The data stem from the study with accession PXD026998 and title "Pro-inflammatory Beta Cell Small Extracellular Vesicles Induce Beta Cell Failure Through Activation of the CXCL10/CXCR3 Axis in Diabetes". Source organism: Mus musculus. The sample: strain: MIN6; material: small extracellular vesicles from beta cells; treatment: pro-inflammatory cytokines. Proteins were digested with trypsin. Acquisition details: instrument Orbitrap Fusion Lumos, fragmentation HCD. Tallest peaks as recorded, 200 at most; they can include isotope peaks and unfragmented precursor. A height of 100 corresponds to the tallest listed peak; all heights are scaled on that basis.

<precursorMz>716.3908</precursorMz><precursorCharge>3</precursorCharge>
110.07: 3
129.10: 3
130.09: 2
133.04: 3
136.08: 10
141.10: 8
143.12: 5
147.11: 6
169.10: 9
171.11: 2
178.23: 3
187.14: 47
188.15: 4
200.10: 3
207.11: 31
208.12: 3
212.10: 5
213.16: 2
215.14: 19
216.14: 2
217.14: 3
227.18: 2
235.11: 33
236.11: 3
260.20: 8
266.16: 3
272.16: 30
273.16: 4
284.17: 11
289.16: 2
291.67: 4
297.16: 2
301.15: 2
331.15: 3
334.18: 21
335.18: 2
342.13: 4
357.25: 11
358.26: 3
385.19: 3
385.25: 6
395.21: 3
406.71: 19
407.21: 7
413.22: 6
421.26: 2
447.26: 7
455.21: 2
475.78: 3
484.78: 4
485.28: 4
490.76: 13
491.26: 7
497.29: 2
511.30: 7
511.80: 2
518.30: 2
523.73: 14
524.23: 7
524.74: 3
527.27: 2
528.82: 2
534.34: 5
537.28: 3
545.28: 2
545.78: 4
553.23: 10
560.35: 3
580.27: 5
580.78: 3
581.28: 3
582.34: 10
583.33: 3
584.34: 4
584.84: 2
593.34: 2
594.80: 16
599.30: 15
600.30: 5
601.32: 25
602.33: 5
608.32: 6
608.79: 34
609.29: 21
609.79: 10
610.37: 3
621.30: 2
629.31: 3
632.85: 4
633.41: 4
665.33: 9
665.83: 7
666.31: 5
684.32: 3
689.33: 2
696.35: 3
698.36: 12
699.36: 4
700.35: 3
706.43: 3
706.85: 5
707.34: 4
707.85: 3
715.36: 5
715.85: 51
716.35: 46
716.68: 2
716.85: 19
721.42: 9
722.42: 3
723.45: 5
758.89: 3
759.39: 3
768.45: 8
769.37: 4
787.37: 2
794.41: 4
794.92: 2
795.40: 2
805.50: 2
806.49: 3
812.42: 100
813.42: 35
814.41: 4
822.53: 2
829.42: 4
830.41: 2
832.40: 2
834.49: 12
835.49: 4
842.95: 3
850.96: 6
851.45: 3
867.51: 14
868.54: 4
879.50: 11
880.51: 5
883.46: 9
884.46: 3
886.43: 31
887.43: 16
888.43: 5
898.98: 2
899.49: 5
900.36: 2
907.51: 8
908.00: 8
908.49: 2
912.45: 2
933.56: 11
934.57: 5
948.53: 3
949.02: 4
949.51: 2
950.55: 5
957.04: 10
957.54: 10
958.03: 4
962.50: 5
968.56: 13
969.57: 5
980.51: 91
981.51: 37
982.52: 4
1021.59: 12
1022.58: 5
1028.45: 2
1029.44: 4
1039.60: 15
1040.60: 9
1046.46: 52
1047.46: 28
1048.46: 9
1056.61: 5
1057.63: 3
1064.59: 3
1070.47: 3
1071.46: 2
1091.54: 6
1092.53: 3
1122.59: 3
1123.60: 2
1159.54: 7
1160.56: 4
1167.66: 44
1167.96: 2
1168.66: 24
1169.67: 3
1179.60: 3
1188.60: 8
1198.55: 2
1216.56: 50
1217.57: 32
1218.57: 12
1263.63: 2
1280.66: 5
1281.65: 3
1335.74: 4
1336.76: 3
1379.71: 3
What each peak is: 147.11: y1+, 260.20: y2+, 601.32: y5+, 812.42: y7+, 406.71: y7++, 883.46: y8+, 980.51: y9+, 490.76: y9++, 1179.60: y11+, 1280.66: y12+, 1379.71: y13+, 758.89: y14++, 794.41: y15++, 850.96: y16++, 907.51: y17++, 957.04: y18++, 235.11: b2+, 334.18: b3+, 447.26: b4+, 560.35: b5+, 768.45: b7+, 867.51: b8+, 968.56: b9+, 484.78: b9++, 1039.60: b10+, 1167.66: b11+, 584.34: b11++, 632.85: b12++, 1335.74: b13+, 129.10: y1-H2O+, 130.09: y1-NH3+, 795.40: y7-NH3+, 962.50: y9-H2O+, 1091.54: y10-NH3+, 545.78: y10-H2O++, 1263.63: y12-NH3+, 898.98: y17-NH3++, 948.53: y18-NH3++, 950.55: b9-H2O+, 475.78: b9-H2O++, 1021.59: b10-H2O+, 511.30: b10-H2O++, 207.11: a2+, 141.10: int. PA-CO, 169.10: int. PA, 200.10: int. AQ, 212.10: int. PN, 213.16: int. VI, 227.18: int. IL, 272.16: int. VTA, 297.16: int. AQP, 301.15: int. TAQ, 342.13: int. PED, 421.26: int. LAHV, 553.23: int. PNPED, 666.31: int. PNPEDL, 110.07: imm H, 136.08: imm Y, 208.12: a2+ isotope, 236.11: b2+ isotope, 273.16: int. VTA isotope, 335.18: b3+ isotope, 407.21: y7++ isotope, 485.28: b9++ isotope, 491.26: y9++ isotope, 511.80: b10-H2O++ isotope, 584.84: b11++ isotope, 602.33: y5+ isotope, 759.39: y14++ isotope, 794.92: y15++ isotope, 813.42: y7+ isotope, 851.45: y16++ isotope, 884.46: y8+ isotope, 949.02: y18-NH3++ isotope, 957.54: y18++ isotope, 958.03: y18++ 2nd isotope, 969.57: b9+ isotope, 981.51: y9+ isotope, 982.52: y9+ 2nd isotope, 1022.58: b10-H2O+ isotope, 1040.60: b10+ isotope, 1168.66: b11+ isotope, 1169.67: b11+ 2nd isotope, 1281.65: y12+ isotope
Candidates:
#1 AYVILAHVTAQPAPNPEDLK (confidence 0.99)
Modifications: none; Chemical formula: C98H155N25O29; Bond coverage: 15 of 19; Protein's organism: Bos taurus; Observed mass: 2146.151 Da; Peptide ends: one end was not made by the enzyme